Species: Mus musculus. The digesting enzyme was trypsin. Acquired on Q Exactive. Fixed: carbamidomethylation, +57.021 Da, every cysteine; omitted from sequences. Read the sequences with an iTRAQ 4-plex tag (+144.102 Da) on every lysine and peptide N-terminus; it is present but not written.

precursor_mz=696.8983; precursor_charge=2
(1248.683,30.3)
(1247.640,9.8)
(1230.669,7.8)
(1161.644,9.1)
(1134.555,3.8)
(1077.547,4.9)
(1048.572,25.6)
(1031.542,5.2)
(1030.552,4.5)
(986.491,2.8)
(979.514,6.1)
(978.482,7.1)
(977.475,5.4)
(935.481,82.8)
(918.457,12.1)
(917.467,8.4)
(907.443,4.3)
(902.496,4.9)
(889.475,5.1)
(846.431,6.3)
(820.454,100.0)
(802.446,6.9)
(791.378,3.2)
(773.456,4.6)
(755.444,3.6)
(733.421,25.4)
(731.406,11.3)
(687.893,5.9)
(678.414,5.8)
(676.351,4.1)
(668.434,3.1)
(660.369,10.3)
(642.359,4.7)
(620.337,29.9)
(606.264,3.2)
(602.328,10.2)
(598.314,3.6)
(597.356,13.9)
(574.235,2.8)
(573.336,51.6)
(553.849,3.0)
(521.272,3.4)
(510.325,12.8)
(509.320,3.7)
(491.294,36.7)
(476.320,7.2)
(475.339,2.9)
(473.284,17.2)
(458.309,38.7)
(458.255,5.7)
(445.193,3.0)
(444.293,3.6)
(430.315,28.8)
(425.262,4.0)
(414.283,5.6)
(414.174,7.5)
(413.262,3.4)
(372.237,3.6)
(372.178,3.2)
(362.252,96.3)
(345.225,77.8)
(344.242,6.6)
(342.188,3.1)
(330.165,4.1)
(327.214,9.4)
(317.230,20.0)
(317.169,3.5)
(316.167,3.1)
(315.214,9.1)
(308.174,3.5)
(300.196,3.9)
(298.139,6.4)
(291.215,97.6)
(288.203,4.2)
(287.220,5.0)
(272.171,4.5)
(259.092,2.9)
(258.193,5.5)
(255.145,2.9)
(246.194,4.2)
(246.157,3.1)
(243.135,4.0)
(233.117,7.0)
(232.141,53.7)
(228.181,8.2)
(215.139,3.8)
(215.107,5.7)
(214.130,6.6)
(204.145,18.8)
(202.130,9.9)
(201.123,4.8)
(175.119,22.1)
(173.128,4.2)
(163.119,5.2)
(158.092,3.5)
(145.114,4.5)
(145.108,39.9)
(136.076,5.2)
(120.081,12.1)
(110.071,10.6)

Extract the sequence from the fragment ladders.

The precursor at m/z 696.8983, charge 2+, has a neutral mass of 1391.782 Da.

y ions read from the C-terminal end; the starting point is water plus a proton (19.018):
y1 291.215: +272.197 = K(+144.10)
y2 362.252: +71.037 = A
y3 491.294: +129.042 = E
y4 620.337: +129.043 = E
y5 733.421: +113.084 = L/I
y6 820.454: +87.033 = S
y7 935.481: +115.027 = tentatively D
y8 1048.572: +113.091 = L/I
y9 1161.644: +113.072 = L/I
Gap from the last y ion to MH+: 231.15 = S with the terminal +144.10

b ions, from the N-terminus, starting at a proton (1.007):
b1 232.141: +231.134 = S with the terminal +144.10
b2 345.225: +113.084 = L/I
b3 458.309: +113.084 = L/I
b4 573.336: +115.027 = tentatively D
b5 660.369: +87.033 = S
b6 773.456: +113.087 = L/I
b7 902.496: +129.040 = E
b8 1031.542: +129.046 = E
Delta mass, final b ion to full peptide (MH+ minus water): 343.24 = maybe A + K(+144.10); order not shown

Partial sequence: SLL[gap 115.027]SLEEAK. L stands for leucine or isoleucine, which have the same mass.

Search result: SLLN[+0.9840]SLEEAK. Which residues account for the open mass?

N[+0.9840] accounts for the 115.027 gap (calc. 115.027).
Whole peptide: calculated 1391.775 Da, measured 1391.782.

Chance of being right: 0.99
Explained peaks:
  145.11 whole tag
  173.13 int SL-CO
  201.12 int SL
  204.15 a1
  215.14 int LE-CO
  232.14 b1
  243.14 int LE
  259.09 int EE
  291.22 y1
  317.23 a2
  327.21 b2-H2O
  330.17 int SLE
  344.24 y2-H2O
  345.23 b2
  362.25 y2
  372.18 int LEE
  430.32 a3
  445.19 int N[+0.9840]SLE
  458.31 b3
  473.28 y3-H2O
  491.29 y3
  573.34 b4
  602.33 y4-H2O
  620.34 y4
  642.36 b5-H2O
  660.37 b5
  687.89 prec-H2O^2+
  733.42 y5
  755.44 b6-H2O
  773.46 b6
  802.45 y6-H2O
  820.45 y6
  902.50 b7
  917.47 y7-H2O
  918.46 y7-NH3
  935.48 y7
  1030.55 y8-H2O
  1031.54 b8
  1048.57 y8
  1161.64 y9